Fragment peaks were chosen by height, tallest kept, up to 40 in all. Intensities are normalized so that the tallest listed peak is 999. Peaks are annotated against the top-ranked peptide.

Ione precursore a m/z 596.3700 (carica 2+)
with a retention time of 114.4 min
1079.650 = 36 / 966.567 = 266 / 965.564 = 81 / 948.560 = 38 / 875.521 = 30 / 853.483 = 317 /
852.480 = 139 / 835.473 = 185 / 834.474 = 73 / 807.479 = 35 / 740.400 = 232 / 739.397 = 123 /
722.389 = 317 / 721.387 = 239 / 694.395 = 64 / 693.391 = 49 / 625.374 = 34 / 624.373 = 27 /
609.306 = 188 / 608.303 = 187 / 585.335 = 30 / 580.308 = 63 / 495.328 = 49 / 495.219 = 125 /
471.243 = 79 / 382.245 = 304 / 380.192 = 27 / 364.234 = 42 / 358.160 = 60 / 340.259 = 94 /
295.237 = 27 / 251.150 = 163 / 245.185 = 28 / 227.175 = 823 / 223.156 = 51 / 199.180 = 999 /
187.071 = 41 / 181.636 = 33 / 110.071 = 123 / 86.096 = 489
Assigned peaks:
  245.185 y2
  382.245 y3
  495.328 y4
  624.373 y5
  739.397 y6
  852.480 y7
  965.564 y8
  227.175 b2
  340.259 b3
  364.234 y3-18
  721.387 y6-18
  834.474 y7-18
  199.180 a2
  223.156 int(IH-28)
  251.150 int(IH)
  358.160 int(IDE)
  380.192 int(EIH)
  471.243 int(IIDE)
  495.219 int(DEIH)
  86.096 immonium L/I
  110.071 immonium H
Sequence: LLIIDEIHLL (confidence 99%)
Molecular formula: C57H98N12O15; Monoisotopic mass: 1190.7275 Da; Precursor error: -1.7 ppm; Share of listed intensity explained: 66%; Bonds covered: 7 of 9; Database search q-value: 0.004; Observed mass: 1190.725 Da; Cleavage: one end was not made by the enzyme; Order taken from the database: none

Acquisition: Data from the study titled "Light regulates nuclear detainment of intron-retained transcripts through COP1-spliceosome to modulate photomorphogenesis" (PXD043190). Sample organism: Arabidopsis thaliana. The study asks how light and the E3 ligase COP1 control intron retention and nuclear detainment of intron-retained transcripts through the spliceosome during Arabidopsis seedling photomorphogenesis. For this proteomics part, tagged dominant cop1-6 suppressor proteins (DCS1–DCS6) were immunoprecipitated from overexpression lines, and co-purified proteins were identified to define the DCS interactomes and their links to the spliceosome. enzyme=trypsin. Mass spectrometer: Orbitrap Fusion. Fragmentation method: HCD.